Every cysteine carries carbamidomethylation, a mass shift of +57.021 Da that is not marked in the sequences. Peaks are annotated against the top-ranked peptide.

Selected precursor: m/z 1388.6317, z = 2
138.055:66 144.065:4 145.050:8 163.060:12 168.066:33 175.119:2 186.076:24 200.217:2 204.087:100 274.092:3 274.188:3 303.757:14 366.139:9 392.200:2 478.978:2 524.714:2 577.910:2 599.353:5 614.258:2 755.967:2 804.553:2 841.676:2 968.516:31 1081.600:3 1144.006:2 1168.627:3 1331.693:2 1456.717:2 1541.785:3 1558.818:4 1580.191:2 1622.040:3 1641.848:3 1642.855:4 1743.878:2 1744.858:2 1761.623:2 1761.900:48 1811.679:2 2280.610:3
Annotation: 138.06 ox HexNAc fragment | 144.07 ox HexNAc fragment | 168.07 ox HexNAc-2H2O | 175.12 y1+ | 186.08 ox HexNAc-H2O | 204.09 ox HexNAc | 274.19 y2+ | 366.14 ox HexHexNAc | 599.35 y5+ | 968.52 y9+ | 1081.60 y10+ | 1168.63 y11+ | 1331.69 y12+ | 1558.82 Y0+ | 1761.90 Y1+
Interpretation: LN(+1216.42)YSLPSGQPVEVR via the M+1 peak (highly likely)
Modified residues: an N-glycan of composition HexNAc2Hex5 on N2; Elemental formula: C115H187N21O57; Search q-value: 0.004; Organism: Equus caballus; Order not fixed by the main ion series: L1-N2, P6-Q9, P10-E12

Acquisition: Sample: Equus caballus. nanoLC C18 90-min gradient, Q Exactive HF data-dependent top-16 HCD, label-free quantification. Conditions of this sample: material: dental pulp of cheek tooth; extract: guanidine hydrochloride extract. The enzyme used for digestion was trypsin. These spectra were measured on Q Exactive HF.